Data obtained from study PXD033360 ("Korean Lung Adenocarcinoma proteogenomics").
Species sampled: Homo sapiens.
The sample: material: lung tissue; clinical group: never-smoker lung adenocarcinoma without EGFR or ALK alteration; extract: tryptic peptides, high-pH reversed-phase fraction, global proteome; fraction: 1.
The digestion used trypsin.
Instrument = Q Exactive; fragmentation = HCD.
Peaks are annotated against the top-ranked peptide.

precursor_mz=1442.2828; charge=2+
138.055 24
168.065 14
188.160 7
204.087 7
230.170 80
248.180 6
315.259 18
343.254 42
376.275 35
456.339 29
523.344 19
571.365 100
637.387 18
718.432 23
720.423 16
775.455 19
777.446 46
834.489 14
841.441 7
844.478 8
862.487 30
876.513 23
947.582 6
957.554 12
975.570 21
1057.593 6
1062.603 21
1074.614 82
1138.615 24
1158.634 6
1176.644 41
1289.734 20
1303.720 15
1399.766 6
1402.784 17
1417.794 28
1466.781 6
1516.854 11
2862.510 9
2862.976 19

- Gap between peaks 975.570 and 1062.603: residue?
  Difference 87.033, in line with serine (S) (residue mass 87.032).

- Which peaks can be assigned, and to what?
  {"y1": 376.275, "y2": 523.344, "y3": 637.387, "y5": 841.441, "y8": 1138.615, "y11": 1466.781, "b1": 343.254, "b2": 456.339, "b3": 571.365, "b4": 718.432, "b5": 775.455, "b6": 862.487, "b7": 975.570, "b8": 1062.603, "b9": 1176.644, "b10": 1289.734, "b11": 1417.794, "b12": 1516.854, "y4-CH4SO": 720.423, "y5-CH4SO": 777.446, "y6-CH4SO": 876.513, "y8-CH4SO": 1074.614, "y10-CH4SO": 1303.720, "y11-CH4SO": 1402.784, "b6-H2O": 844.478, "b7-H2O": 957.554, "b9-H2O": 1158.634, "b11-H2O": 1399.766, "a1": 315.259, "a6": 834.489, "a7": 947.582, "cleaved tag": 230.170}

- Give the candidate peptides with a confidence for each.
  {"[TMT6plex]-LLDFGSLSNLQVTQPTVGM[Oxidation]NFK[TMT6plex]": "99%"}

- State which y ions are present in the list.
  y1, y2, y3, y5, y8 and y11.

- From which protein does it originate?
  Small ribosomal subunit protein eS17 (RPS17, P08708), residues 108 to 129.

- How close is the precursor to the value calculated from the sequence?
  theoretical_mz=1442.2882; error=-3.7 ppm.

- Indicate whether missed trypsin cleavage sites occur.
  Missed sites: 0.